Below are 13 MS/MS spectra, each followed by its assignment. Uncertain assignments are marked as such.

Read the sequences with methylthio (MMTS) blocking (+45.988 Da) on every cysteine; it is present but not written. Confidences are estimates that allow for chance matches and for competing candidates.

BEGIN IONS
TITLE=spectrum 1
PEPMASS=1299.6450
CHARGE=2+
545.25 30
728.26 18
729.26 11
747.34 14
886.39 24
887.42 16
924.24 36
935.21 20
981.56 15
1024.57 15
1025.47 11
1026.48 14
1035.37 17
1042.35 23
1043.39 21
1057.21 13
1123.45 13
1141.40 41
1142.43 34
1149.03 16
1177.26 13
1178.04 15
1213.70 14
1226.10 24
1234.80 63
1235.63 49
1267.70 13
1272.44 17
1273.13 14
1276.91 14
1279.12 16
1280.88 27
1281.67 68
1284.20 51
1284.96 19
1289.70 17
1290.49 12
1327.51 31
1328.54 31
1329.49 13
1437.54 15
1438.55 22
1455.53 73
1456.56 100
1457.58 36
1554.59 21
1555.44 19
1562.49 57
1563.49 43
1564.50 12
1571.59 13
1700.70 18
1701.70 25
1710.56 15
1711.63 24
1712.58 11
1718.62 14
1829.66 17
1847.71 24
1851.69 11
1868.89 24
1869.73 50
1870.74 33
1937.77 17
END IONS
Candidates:
1) LGYLTSDEFDKWVRPEDMLGPK isolated at M+2 - 99%
Elemental formula: C118H178N28O36S; Calculated mass: 2595.2679 Da; Organism: Bemisia tabaci
Fragment ions: 1455.53 is b12 or y12; 1141.40 is b10 or y10; 924.24 is y15++; 1327.51 is y11; 1328.54 is y11 M+1; 545.25 is y5; 886.39 is y8; 1042.35 is y9; 1438.55 is b12-NH3; 1554.59 is b13; 1555.44 is b13 M+1; 1700.70 is y14-NH3; 728.26 is y12++ or b12++; 1289.70 is parent-H2O++; 887.42 is y8 M+1; 1710.56 is b14; 1437.54 is b12-H2O; 981.56 is y16++; 1213.70 is y20++; 1026.48 is b9 or b17++; 1123.45 is y10-H2O or b10-H2O

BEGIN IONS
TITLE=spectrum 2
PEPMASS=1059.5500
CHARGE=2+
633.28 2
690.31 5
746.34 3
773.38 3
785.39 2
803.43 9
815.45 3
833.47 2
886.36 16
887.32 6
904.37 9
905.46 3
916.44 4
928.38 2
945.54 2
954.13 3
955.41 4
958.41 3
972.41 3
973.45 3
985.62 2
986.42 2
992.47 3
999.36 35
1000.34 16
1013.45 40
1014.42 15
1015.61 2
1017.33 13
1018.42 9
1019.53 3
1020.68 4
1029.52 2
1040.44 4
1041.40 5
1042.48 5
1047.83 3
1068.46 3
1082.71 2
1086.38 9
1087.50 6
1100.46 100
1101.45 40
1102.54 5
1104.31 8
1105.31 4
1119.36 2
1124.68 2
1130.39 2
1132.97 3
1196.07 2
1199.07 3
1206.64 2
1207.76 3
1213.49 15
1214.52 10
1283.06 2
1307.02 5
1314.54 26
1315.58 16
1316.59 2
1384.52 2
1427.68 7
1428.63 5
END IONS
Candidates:
1) ALAGCDLLTISPGLLEELDK isolated at M+1 - 90%
Elemental formula: C92H157N21O31S2; Calculated mass: 2116.0796 Da; Organism: Bemisia tabaci
Fragment ions: 1100.46 is y10; 1013.45 is y9; 1101.45 is y10 M+1; 999.36 is b10-H2O; 1314.54 is y12; 886.36 is b9-H2O; 1315.58 is y12 M+1; 1000.34 is b10-H2O M+1; 1213.49 is y11; 1014.42 is y9 M+1; 1017.33 is b10; 1214.52 is y11 M+1; 1018.42 is b10 M+1; 1086.38 is b11-H2O; 803.43 is b8; 904.37 is b9; 1104.31 is b11; 1427.68 is y13; 887.32 is b9-H2O M+1; 1087.50 is b11-H2O M+1; 690.31 is b7; 1428.63 is y13 M+1; 1105.31 is b11 M+1; 916.44 is y8; 746.34 is y6; 905.46 is b9 M+1; 633.28 is y5; 785.39 is b8-H2O

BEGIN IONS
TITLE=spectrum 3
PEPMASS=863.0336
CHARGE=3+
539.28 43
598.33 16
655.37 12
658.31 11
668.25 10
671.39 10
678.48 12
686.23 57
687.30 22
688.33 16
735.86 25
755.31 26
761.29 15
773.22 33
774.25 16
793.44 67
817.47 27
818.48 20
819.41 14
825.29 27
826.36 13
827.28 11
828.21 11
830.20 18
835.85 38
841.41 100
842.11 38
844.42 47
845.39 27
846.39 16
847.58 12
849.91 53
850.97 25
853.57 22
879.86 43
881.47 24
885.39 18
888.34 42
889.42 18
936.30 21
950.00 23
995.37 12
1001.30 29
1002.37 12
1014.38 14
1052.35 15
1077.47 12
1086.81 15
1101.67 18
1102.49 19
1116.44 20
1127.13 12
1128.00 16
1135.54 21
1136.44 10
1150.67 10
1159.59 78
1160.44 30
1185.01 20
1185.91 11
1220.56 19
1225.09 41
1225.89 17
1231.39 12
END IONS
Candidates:
1) HMDVDQVHDMM(ox)DDIAEQQDVAK isolated at M+1 - 60%
2) HMDVDQVHDM(ox)MDDIAEQQDVAK isolated at M+1 - 35%
The peaks do not settle the modification site.
Organism: Bemisia tabaci
Fragment ions (top candidate): 1159.59 is y20++; 793.44 is b13++; 849.91 is b14++; 539.28 is b9++; 888.34 is y8; 1225.09 is y21++; 773.22 is y20+++; 1001.30 is y9; 825.29 is b7; 817.47 is y7; 755.31 is y13++; 735.86 is b12++; 881.47 is y15++; 950.00 is b16++; 1135.54 is b19++; 1116.44 is y10; 1185.01 is b20++; 1220.56 is b21++; 885.39 is b15++; 889.42 is y8 M+1; 598.33 is b5; 1052.35 is y18++; 826.36 is b7 M+1; 1231.39 is y11; 1002.37 is y9 M+1; 1077.47 is b9; 678.48 is b11++

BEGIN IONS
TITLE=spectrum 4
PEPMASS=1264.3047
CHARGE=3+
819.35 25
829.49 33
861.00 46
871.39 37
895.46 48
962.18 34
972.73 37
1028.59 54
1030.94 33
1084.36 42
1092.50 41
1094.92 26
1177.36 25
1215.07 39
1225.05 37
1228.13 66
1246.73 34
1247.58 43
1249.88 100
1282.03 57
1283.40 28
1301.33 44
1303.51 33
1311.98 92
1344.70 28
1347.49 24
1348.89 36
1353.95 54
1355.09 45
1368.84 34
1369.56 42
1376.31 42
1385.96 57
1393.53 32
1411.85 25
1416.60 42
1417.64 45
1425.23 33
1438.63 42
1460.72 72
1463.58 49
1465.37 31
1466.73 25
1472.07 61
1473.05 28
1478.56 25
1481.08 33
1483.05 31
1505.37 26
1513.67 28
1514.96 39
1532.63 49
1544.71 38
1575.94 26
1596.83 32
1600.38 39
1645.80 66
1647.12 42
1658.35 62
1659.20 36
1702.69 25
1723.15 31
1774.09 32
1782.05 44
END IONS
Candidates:
1) ALTVDCLSNMVGGRPVVYNNQPIEVLMNAAVQ(deam)SIK - 35%
2) ALTVDCLSNMVGGRPVVYNNQPIEVLMN(deam)AAVQSIK - 25%
3) something else - 40%
The peaks do not settle the modification site.
Fragment ions (top candidate): 1658.35 is b31++; 1472.07 is y27++; 1463.58 is b14; 1417.64 is y13 M+1; 1416.60 is y13; 1303.51 is y12; 1481.08 is b27++; 1723.15 is b32++; 1513.67 is y14

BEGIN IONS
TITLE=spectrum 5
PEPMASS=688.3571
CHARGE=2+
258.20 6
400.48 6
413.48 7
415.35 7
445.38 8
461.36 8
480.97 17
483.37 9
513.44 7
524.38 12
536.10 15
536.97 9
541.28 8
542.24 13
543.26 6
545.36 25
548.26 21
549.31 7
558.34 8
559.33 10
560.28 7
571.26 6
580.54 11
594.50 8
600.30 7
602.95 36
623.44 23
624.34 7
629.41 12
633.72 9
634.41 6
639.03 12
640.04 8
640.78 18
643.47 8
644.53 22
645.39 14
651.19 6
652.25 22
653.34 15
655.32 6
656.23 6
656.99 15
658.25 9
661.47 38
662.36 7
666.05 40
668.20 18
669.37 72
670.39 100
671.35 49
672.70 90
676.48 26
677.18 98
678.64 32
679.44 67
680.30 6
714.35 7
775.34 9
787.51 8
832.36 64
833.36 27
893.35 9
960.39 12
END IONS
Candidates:
1) AVDEKGNLSAQSR isolated at M+1 - 99%
Elemental formula: C55H95N19O22; Calculated mass: 1373.6899 Da; Organism: Bemisia tabaci
Fragment ions: 832.36 is y8; 661.47 is y6; 602.95 is y11++; 678.64 is parent-H2O++; 833.36 is y8 M+1; 545.36 is y10++; 652.25 is y12++; 548.26 is y5; 480.97 is y9++; 960.39 is y9; 775.34 is y7; 461.36 is y4; 714.35 is b7; 662.36 is y6 M+1; 549.31 is y5 M+1; 415.35 is b4; 600.30 is b6; 258.20 is a3

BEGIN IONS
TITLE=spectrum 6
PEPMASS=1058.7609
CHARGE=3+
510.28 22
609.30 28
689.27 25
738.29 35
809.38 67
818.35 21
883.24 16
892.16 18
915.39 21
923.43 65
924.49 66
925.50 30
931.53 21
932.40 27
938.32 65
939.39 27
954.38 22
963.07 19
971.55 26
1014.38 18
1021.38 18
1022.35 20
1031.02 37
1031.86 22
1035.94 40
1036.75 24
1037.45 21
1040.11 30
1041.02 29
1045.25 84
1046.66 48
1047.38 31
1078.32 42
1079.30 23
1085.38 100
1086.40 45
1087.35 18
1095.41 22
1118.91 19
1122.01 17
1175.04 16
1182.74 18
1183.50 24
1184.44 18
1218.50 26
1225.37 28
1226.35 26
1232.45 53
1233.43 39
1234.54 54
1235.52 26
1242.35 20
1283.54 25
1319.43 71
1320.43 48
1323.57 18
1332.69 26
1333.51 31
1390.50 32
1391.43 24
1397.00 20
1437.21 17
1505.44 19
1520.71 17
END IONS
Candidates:
1) QGDYKNPEYFCYN(deam)DASFFEAEVEM(ox)SK - 55%
2) QGDYKNPEYFCYNDASFFEAEVEM(ox)SK isolated at M+1 - 15%
3) Q(deam)GDYKNPEYFCYNDASFFEAEVEM(ox)SK - 15%
4) QGDYKN(deam)PEYFCYNDASFFEAEVEM(ox)SK - 5%
Organism: Bemisia tabaci
Fragment ions (top candidate): 1085.38 is y9; 1045.25 is b17++; 1319.43 is y11; 809.38 is y7; 938.32 is y8; 1232.45 is y10; 1320.43 is y11 M+1; 1086.40 is y9 M+1; 1078.32 is b9-NH3; 1233.43 is y10 M+1; 738.29 is y6; 1390.50 is y12; 1333.51 is b22++; 1040.11 is y17++; 609.30 is y5; 939.39 is y8 M+1; 932.40 is b8; 1283.54 is b21++; 689.27 is b6-NH3; 1183.50 is b19++; 1079.30 is b9-NH3 M+1; 510.28 is y4; 1095.41 is b9; 915.39 is b8-NH3; 1242.35 is b10; 1118.91 is b18++; 1505.44 is y13 or b25-H2O++; 1122.01 is y18++

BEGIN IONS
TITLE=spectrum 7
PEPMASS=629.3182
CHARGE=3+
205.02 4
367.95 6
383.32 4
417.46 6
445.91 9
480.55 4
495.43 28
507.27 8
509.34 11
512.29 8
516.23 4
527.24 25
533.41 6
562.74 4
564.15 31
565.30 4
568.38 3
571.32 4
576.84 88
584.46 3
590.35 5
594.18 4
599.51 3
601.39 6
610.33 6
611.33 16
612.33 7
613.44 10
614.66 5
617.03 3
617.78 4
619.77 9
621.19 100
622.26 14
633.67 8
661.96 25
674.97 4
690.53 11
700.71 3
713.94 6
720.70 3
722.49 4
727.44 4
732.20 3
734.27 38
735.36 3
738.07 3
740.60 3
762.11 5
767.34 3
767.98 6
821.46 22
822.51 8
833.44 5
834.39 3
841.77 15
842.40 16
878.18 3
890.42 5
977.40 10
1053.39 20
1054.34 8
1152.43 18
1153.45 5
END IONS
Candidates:
1) NFDEIDRAGFVGFNKR isolated at M+1 - 50%
2) N(deam)FDEIDRAGFVGFNKR - 20%
3) something else - 30%
The 1 Da shift has two readings: isotope or deamidation.
Fragment ions (top candidate): 621.19 is y5; 734.27 is b6; 564.15 is y4; 622.26 is y5 M+1; 690.53 is y12++; 445.91 is b7++; 633.67 is y11++; 890.42 is b7; 565.30 is y4 M+1; 735.36 is b6 M+1

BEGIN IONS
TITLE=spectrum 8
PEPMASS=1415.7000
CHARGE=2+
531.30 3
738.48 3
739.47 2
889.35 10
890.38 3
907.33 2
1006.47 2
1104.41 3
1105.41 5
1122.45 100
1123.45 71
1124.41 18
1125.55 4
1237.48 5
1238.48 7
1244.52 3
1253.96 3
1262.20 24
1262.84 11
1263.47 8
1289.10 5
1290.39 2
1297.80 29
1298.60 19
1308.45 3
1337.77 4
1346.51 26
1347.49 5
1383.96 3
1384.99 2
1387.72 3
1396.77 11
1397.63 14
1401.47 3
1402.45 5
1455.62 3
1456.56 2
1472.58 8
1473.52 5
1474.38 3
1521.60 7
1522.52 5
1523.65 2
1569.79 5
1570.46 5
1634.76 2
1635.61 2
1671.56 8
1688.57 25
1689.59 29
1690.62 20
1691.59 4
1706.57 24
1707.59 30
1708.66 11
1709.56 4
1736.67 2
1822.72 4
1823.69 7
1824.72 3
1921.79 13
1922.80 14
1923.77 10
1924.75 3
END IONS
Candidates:
1) HPAKDWGDVSTLGNLDPTGEYVISTR isolated at M+2 - 85%
2) something else - 15%
Elemental formula: C124H190N34O42; Calculated mass: 2827.3777 Da
Fragment ions: 1122.45 is y10; 1123.45 is y10 M+1; 1707.59 is b16 M+1; 1297.80 is y24++; 1689.59 is b16-H2O M+1; 1346.51 is b13-H2O; 1688.57 is b16-H2O; 1706.57 is b16; 1262.20 is y23++; 1922.80 is y18 M+1; 1921.79 is y18; 889.35 is b8-H2O; 1521.60 is y14; 1522.52 is y14 M+1; 1237.48 is y11; 1105.41 is y10-NH3; 1822.72 is y17; 1104.41 is y10-H2O; 531.30 is b5-H2O; 738.48 is y6; 1634.76 is y15; 1635.61 is y15 M+1; 1006.47 is b9; 1290.39 is b12-NH3

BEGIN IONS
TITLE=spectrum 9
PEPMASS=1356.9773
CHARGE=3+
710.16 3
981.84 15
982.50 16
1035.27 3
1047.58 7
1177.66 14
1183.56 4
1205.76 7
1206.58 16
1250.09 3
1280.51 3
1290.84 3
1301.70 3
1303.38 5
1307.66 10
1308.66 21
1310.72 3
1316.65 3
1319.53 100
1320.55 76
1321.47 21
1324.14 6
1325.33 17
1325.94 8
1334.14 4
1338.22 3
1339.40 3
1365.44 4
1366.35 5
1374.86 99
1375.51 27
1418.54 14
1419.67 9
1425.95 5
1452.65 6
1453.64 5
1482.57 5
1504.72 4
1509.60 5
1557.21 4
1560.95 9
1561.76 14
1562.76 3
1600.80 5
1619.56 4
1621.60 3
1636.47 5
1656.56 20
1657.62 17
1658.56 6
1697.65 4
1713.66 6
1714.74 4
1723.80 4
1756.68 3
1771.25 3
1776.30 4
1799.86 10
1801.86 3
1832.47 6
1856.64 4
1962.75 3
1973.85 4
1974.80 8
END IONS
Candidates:
1) TLAAISSSTDPSSYAGFGPYMPGYNIVPYNN(deam)LEALEEK isolated at M+1 - 70%
2) TLAAISSSTDPSSYAGFGPYMPGYNIVPYN(deam)NLEALEEK isolated at M+1 - 15%
3) something else - 15%
Organism: Bemisia tabaci
Fragment ions (top candidate): 1374.86 is b27++; 1308.66 is y23++; 1656.56 is b17; 1657.62 is b17 M+1; 1325.33 is b26++; 982.50 is y17++; 1206.58 is y21++; 1799.86 is y33++; 1560.95 is y28++; 1713.66 is b18; 1452.65 is b15; 1832.47 is b35++; 1453.64 is b15 M+1; 1509.60 is b16; 1714.74 is b18 M+1; 1973.85 is b20

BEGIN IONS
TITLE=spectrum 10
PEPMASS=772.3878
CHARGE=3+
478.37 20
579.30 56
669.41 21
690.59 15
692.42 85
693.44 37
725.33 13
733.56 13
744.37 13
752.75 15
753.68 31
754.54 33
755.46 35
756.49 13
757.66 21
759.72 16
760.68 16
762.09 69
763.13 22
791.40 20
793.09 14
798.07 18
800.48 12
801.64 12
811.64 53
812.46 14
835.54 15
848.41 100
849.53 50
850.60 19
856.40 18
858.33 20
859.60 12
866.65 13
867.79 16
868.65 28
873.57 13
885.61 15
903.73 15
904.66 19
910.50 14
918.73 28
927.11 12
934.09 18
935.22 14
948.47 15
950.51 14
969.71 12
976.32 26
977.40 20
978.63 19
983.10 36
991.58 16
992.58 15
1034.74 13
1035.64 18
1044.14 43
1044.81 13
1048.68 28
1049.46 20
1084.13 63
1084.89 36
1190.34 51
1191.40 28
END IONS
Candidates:
1) LLMGPDFTEDAFQGVLTM(ox)LAK isolated at M+2 - 85%
2) something else - 15%
Elemental formula: C104H165N23O32S2; Calculated mass: 2312.1432 Da
Fragment ions: 848.41 is y8; 692.42 is y6; 762.09 is b14++; 1084.13 is b20++; 579.30 is y5; 811.64 is b15++; 1190.34 is b11; 849.53 is y8 M+1; 1044.14 is y19++; 693.44 is y6 M+1; 983.10 is b18-H2O++; 1048.68 is b19++; 1191.40 is b11 M+1; 918.73 is b17++; 669.41 is b12++; 478.37 is y4; 791.40 is y7; 867.79 is b16++; 733.56 is b13++

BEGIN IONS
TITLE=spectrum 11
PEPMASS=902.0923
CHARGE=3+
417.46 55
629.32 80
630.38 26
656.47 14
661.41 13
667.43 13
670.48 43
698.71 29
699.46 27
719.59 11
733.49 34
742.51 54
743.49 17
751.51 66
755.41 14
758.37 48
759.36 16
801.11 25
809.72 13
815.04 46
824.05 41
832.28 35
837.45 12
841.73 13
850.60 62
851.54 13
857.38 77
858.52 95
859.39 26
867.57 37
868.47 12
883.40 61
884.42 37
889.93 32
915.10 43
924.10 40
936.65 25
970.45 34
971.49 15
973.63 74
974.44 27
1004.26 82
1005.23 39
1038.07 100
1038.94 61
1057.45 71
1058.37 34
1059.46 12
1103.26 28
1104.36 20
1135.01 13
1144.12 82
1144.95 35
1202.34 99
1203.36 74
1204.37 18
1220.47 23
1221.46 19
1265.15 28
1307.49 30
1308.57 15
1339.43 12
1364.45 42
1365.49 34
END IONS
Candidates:
1) SQEESRDGDVVHGSYSLVEPDGGKR isolated at M+1 - 99%
Elemental formula: C111H175N35O44; Calculated mass: 2702.2532 Da; Organism: Bemisia tabaci
Fragment ions: 1038.07 is b19++; 1202.34 is b11; 1144.12 is b21++; 1004.26 is b9; 629.32 is y6; 857.38 is y8; 1203.36 is b11 M+1; 973.63 is b18++; 1057.45 is y10; 751.51 is y14++; 850.60 is y16++; 742.51 is b14++; 758.37 is y7; 670.48 is b12++; 1364.45 is y13; 824.05 is b15++; 924.10 is b17++; 1005.23 is b9 M+1; 867.57 is b16++; 832.28 is b7; 970.45 is y9; 1058.37 is y10 M+1; 1365.49 is y13 M+1; 1307.49 is y12; 698.71 is b13++; 1103.26 is b10; 1265.15 is b24++; 630.38 is y6 M+1; 801.11 is y15++ or b23+++; 936.65 is y18++; 1220.47 is y11; 1104.36 is b10 M+1; 1221.46 is y11 M+1; 759.36 is y7 M+1; 971.49 is y9 M+1; 1135.01 is b21-H2O++; 661.41 is b12-H2O++; 1339.43 is b12

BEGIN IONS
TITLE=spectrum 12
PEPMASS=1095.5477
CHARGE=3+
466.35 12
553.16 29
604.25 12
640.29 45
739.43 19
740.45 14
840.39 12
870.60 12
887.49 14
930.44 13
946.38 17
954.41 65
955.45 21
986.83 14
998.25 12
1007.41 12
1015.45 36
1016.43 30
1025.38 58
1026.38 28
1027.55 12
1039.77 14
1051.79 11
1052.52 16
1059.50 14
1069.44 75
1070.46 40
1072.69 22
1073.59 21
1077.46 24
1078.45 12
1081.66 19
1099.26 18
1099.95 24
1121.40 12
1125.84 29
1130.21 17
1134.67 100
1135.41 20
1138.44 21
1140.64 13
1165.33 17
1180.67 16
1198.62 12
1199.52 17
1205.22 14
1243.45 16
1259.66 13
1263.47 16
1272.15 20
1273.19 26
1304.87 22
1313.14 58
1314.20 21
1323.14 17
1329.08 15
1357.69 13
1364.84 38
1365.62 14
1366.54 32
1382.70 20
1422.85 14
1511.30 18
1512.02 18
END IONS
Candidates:
1) LVNLGENFQAPQAGSQDFDLLANTVSSGFSR isolated at M+2 - 95%
Elemental formula: C143H220N40O49; Calculated mass: 3281.5953 Da; Organism: Bemisia tabaci
Fragment ions: 1134.67 is y22++; 1069.44 is b10-NH3; 954.41 is y9; 1025.38 is y10; 1313.14 is b25-H2O++; 640.29 is y6; 1070.46 is b10-NH3 M+1; 1015.45 is b9; 1366.54 is y13; 553.16 is y5; 1026.38 is y10 M+1; 955.45 is y9 M+1; 1138.44 is y11; 1272.15 is y24++; 1382.70 is b13; 1511.30 is b29++; 1099.26 is y21++; 1329.08 is y25++; 986.83 is y19++; 887.49 is b8; 1007.41 is y10-H2O or b19-H2O++; 840.39 is y8; 1198.62 is y23++

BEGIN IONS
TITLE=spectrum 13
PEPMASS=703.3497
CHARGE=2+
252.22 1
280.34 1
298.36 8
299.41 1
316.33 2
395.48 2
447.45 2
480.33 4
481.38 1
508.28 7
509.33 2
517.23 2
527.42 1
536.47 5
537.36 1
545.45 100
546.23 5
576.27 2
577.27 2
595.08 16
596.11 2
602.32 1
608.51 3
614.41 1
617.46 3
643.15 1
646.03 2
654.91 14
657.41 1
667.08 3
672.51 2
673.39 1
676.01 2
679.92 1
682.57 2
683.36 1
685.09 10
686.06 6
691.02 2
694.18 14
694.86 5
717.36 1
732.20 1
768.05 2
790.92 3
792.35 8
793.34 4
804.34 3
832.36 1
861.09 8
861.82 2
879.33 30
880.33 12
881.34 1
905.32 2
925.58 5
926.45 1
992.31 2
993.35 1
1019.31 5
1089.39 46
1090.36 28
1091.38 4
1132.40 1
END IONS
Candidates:
1) ESVPISSEEQTAK isolated at M+1 - 90%
Elemental formula: C58H97N15O25; Calculated mass: 1403.6780 Da
Fragment ions: 545.45 is y10++; 1089.39 is y10; 879.33 is y8; 1090.36 is y10 M+1; 595.08 is y11++ or b6-H2O; 880.33 is y8 M+1; 792.35 is y7; 508.28 is b5-H2O; 793.34 is y7 M+1; 576.27 is y5; 316.33 is b3; 509.33 is b5-H2O M+1

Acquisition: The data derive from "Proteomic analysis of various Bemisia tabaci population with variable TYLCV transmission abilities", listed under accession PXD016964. The sample originates from Bemisia tabaci. Experimental condition: material: whole adult insects; medium: cotton seedlings. Digestion: trypsin. Mass spectrometer used: LTQ Orbitrap Velos. Low-resolution MS/MS; allow 0.5 m/z on fragment masses.